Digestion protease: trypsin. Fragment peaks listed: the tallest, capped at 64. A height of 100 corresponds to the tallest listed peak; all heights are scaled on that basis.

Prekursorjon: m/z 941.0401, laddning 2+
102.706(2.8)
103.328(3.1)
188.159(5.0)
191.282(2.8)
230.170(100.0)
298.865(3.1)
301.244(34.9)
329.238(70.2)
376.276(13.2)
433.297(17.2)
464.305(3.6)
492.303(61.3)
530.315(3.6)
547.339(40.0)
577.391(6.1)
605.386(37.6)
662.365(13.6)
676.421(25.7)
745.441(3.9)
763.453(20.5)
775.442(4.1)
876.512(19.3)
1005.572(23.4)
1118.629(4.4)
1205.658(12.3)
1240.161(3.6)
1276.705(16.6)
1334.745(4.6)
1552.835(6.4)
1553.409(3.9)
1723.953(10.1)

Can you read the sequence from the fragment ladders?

Charge 2+ and m/z 941.0401 put the neutral mass of the precursor at 1880.066 Da.

The y ladder begins at 19.018 (water plus a proton) and is read from the C-terminus:
y1 376.276: +357.258 = K(+229.16)
y2 433.297: +57.021 = G
y3 547.339: +114.042 = N
y4 662.365: +115.026 = D
y5 775.442: +113.077 = L/I
y 1118.629: +343.187 = residues left unassigned
y 1205.658: +87.029 = S
y 1276.705: +71.047 = A
y 1552.835: +276.130 = possibly E + F, or L/I + Y (order not shown)
From the last y ion to the whole peptide (MH+): 328.24 = V with the terminal +229.16

Reading from the N-terminal end, the b series starts at a proton (1.007):
b1 329.238: +328.231 = V with the terminal +229.16
b2 492.303: +163.065 = Y
b3 605.386: +113.083 = L/I
b4 676.421: +71.035 = A
b5 763.453: +87.032 = S
b7 1005.572: +242.119 = possibly E + L/I, or N + Q (order not shown)
b 1334.745: +329.173 = residues left unassigned
Beyond the last b ion, up to the whole peptide (MH+, less water): 528.32 = residues left unassigned

The complement of y 775.442 lies 101.07 from b 1005.572: T

Partial sequence: (tmt)-VYLAS[242.119]TLDNGK(tmt). Leu and Ile weigh the same, so both are written L.

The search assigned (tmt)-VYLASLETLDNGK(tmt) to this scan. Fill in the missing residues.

242.119 = LE (calculated 242.127)
Calculated mass 1880.066 Da; observed 1880.066 Da.

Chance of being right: 0.99
Fragment assignments: tag ion at 230.170; b1 at 329.238; b2 at 492.303; y3 at 547.339; b3 at 605.386; a1 at 301.244; b4 at 676.421; b7 at 1005.572; b5 at 763.453; y6 at 876.512; y2 at 433.297; y10 at 1276.705; y4 at 662.365; y1 at 376.276; y9 at 1205.658; y12 at 1552.835; a3 at 577.391; b10 at 1334.745; y8 at 1118.629; y5 at 775.442; b5-H2O at 745.441; y3-NH3 at 530.315; a2 at 464.305